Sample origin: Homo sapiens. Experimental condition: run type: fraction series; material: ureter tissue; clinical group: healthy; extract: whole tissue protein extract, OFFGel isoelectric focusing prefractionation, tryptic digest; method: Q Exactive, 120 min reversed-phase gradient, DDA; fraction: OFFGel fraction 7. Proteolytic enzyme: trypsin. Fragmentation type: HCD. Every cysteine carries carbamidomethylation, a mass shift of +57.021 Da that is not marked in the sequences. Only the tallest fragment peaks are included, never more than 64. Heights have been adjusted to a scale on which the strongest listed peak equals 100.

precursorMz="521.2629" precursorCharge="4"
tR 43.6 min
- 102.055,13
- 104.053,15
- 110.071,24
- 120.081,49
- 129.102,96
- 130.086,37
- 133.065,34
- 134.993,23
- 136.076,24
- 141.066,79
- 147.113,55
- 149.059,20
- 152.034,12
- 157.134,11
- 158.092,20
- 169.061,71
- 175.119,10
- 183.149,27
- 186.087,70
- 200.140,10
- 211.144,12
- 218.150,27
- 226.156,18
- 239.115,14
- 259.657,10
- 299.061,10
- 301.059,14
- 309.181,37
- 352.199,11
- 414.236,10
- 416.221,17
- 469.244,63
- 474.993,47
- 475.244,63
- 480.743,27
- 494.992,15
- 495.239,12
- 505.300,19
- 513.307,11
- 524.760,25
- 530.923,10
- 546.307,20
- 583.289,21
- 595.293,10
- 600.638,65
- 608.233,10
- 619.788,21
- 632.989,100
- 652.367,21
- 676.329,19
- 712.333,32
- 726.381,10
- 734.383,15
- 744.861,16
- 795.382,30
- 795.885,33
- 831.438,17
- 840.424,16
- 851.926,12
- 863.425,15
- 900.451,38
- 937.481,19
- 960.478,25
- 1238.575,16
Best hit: ANPPITHLGDEPKEFSMAK
Probability correct: 0.99
Modifications: none
Formula: C92H144N24O29S
Theoretical neutral mass: 2081.0252 Da
Cleavages seen: 13 of 18
From protein: Supervillin (SVIL, O95425)
Position in protein: 1004-1022
Measured neutral mass: 2081.022 Da
Ions assigned: 102.055: E immonium, 104.053: M immonium, 110.071: H immonium, 120.081: F immonium, 129.102: y1-H2O, 130.086: y1-NH3, 147.113: y1, 158.092: a2, 169.061: b2-NH3, 183.149: internal PI-CO, 186.087: b2, 200.140: y2-H2O, 211.144: internal PI, 218.150: y2, 226.156: internal PK, 239.115: internal TH, 352.199: internal ITH, 469.244: y8++, 474.993: y17++++, 475.244: y17++++ 13C, 524.760: y9-H2O++, 546.307: internal PPITH, 583.289: y5, 600.638: y16+++, 619.788: y11++, 632.989: y17+++, 676.329: y12++, 712.333: y6, 744.861: y13++, 795.382: y14++, 795.885: y14++ 13C, 840.424: y7, 851.926: y15++, 900.451: y16++, 937.481: y8, 1238.575: y11